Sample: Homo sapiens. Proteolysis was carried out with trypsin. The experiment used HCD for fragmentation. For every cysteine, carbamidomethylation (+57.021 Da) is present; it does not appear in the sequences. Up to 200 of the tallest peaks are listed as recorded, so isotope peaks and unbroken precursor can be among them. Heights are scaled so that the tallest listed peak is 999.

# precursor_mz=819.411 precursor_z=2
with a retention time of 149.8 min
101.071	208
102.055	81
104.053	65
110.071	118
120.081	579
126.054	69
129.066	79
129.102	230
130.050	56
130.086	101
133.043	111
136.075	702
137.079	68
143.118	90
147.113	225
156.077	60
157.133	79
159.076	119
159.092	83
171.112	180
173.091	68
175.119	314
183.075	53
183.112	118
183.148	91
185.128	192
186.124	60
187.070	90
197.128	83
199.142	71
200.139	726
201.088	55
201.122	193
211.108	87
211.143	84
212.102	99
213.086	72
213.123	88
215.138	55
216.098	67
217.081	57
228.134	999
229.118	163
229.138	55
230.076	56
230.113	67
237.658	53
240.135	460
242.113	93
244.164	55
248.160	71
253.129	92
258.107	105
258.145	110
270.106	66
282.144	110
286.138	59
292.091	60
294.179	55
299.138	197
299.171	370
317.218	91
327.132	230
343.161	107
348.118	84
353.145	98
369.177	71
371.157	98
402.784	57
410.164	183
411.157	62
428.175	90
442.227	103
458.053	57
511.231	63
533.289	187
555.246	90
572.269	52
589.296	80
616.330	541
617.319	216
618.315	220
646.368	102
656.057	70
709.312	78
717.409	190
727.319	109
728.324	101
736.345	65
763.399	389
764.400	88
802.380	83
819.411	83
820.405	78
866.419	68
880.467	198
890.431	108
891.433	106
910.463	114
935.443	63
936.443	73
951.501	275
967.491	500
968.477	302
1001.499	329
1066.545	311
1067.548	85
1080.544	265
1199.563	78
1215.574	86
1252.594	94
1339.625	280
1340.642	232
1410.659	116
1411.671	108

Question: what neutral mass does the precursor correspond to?
Take the m/z, subtract 1.00728, multiply what remains by 2, and you get 1636.807 Da.

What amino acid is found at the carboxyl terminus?
K (lysine).

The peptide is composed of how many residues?
Peptide length = 16 residues.

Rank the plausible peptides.
1. NLASGEVGFFPSDAVK, 99%

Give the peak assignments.
b2 = 228.134 | a2 = 200.139 | imm F = 120.081 | y6 = 616.330 | y9 = 967.491 | y7 = 763.399 | b3 = 299.171 | y10 = 1066.545 | y1-H2O = 129.102 | y1 = 147.113 | y8 = 910.463 | b3-NH3 = 282.144 | internal GEVG = 343.161 | y1-NH3 = 130.086 | internal PSDA = 371.157 | y3 = 317.218 | b6-NH3 = 555.246 | y7 M+1 = 764.400 | b2-NH3 = 211.108 | y10 M+1 = 1067.548 | precursor++ = 819.411 | imm E = 102.055 | y11-H2O++ = 589.296 | b4-NH3 = 369.177 | internal ASG = 216.098 | internal GEV = 286.138 | b2 M+1 = 229.138 | b6 = 572.269

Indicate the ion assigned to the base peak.
The peak at m/z 228.134 is b2: the first 2 residues (NL), charge 1+.

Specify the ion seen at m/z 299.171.
m/z 299.171 is identified as b3, representing the first 3 residues (NLA), charge 1+.

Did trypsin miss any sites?
None were missed.